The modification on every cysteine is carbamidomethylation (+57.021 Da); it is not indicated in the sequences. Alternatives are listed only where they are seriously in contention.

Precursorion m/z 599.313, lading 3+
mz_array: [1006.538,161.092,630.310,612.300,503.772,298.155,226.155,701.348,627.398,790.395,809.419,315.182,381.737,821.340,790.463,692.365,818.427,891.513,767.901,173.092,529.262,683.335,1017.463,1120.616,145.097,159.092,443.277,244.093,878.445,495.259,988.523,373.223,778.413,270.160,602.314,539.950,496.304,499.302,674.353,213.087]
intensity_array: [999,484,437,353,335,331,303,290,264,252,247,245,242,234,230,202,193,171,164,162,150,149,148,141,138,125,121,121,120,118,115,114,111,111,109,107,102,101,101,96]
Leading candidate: KWKALYTDPKSSETAA - 99%
Explained intensity: 69%
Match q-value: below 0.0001
Organism: Mus musculus
Measured neutral mass: 1794.917 Da
Order not shown by the fragments: K1-W2, A4-L5, P9-E13
Peak identities: 145.10 [int(TA-CO)], 159.09 [Imm-W], 161.09 [y2], 173.09 [int(TA)], 213.09 [int(DP)], 226.16 [int(PK)], 298.16 [b2-NH3], 315.18 [b2], 443.28 [b3], 495.26 [b8-NH3(2+)], 496.30 [b4-H2O], 499.30 [int(WKAL)], 503.77 [b8(2+)], 529.26 [int(PKSSE)], 627.40 [b5], 630.31 [int(PKSSET)], 767.90 [b13(2+)], 790.40 [y8], 790.46 [b6], 809.42 [b14-H2O(2+)], 818.43 [b14(2+)], 891.51 [b7], 988.52 [b8-H2O], 1006.54 [b8]

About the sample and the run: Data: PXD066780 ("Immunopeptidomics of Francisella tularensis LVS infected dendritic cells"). MHC-II (I-Ab) complexes were immunoprecipitated with Y-3P antibody, acid-eluted and cleaned by SCX and C18 solid-phase extraction. Bacterial pellets were lysed in SDC and digested with Lys-C/trypsin. Nano-LC C18 reversed phase with positive-mode HCD DDA on a Q Exactive. Protease treatment was omitted before the peptides were measured. The mass spectrometer was Q Exactive.